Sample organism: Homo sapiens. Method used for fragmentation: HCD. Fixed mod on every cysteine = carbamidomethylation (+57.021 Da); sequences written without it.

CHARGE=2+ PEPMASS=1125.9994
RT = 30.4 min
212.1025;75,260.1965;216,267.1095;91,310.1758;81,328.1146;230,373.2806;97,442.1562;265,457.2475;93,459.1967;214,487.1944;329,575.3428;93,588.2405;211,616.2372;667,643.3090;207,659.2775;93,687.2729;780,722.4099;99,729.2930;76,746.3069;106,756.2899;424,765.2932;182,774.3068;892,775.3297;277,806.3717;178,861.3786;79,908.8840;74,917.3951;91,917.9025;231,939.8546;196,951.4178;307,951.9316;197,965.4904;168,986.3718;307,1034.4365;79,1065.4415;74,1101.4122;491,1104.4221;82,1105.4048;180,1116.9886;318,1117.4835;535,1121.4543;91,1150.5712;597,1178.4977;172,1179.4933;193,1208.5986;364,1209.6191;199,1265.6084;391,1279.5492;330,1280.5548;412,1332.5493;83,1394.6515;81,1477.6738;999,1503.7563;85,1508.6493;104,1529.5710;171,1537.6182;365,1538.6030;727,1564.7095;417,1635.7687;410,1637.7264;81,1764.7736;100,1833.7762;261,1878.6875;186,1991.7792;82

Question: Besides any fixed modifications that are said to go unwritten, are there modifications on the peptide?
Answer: Yes. To report: deamidation on N10.

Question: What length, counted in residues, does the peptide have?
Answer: 20 residues in total.

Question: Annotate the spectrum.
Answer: 260.1965 -> y2 +IK, 373.2806 -> y3 +I, 575.3428 -> y5 +SD, 722.4099 -> y6 +F, 965.4904 -> y8 +NE, 1150.5712 -> y10 +GQ, 1265.6084 -> y11 +N[+0.9840], 1477.6738 -> y13 +PD, 1564.7095 -> y14 +S, 1635.7687 -> y15 +A, 1764.7736 -> y16 +E, 951.4178 -> y17^2 +H, 487.1944 -> b4, 616.2372 -> b5 +E, 687.2729 -> b6 +A, 774.3068 -> b7 +S, 986.3718 -> b9 +PD, 1101.4122 -> b10 +N[+0.9840], 1529.5710 -> b14, 765.2932 -> b14^2, 1878.6875 -> b17 +FSD, 939.8546 -> b17^2, 1991.7792 -> b18 +I, 756.2899 -> b7-18, 459.1967 -> a4, 588.2405 -> a5, 659.2775 -> a6, 746.3069 -> a7, 1116.9886 -> precursor-18^2, 1117.4835 -> precursor-17^2, 267.1095 -> internal-EH, 328.1146 -> internal-PDN[+0.9840]

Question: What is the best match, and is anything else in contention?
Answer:
1. YGEHEASPDN[+0.9840]GQNEFSDIIK - 90%

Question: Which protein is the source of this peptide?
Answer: Utrophin (UTRN, P46939), residues 4 to 23.

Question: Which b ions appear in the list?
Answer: b4, b5, b6, b7, b9, b10, b14, b17 and b18.

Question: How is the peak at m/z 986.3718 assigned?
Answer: At m/z 986.3718 the ion is b9, which denotes the first 9 residues (YGEHEASPD), charge 1+.

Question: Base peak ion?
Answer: m/z 1477.6738 is labelled y13, which refers to the last 13 residues (PDNGQNEFSDIIK), charge 1+.